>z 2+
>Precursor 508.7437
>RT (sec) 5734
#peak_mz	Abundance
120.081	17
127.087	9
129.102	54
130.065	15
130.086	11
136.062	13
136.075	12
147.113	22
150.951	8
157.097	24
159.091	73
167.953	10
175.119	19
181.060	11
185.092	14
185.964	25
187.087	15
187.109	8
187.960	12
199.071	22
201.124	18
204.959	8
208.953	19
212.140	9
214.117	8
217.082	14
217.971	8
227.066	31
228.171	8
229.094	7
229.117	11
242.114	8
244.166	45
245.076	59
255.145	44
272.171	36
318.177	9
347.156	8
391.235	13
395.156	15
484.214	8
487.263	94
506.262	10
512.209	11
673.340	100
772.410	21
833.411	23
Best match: EDVWSQPR
How sure: high
Other possibilities: nothing close
Modified residues: none
Monoisotopic mass: 1015.4723 Da
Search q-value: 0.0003
From protein: Catalase B (catB, Q92405)
Precursor neutral mass: 1015.473 Da
Cleavage: one end was not made by the enzyme
Annotation: 673.34 y5+; 487.26 y4+; 159.09 imm W; 245.08 b2+; 255.15 y2-NH3+; 272.17 y2+; 227.07 b2-H2O+; 772.41 y6+; 175.12 y1+; 217.08 a2+; 512.21 b4-H2O+

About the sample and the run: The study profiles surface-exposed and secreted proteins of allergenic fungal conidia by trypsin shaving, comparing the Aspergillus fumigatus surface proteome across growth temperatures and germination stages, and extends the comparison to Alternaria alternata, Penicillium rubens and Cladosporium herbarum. Conditions of this sample: strain: CEA10; material: resting conidia. The proteins underwent trypsin digestion. The spectra were recorded on Q Exactive.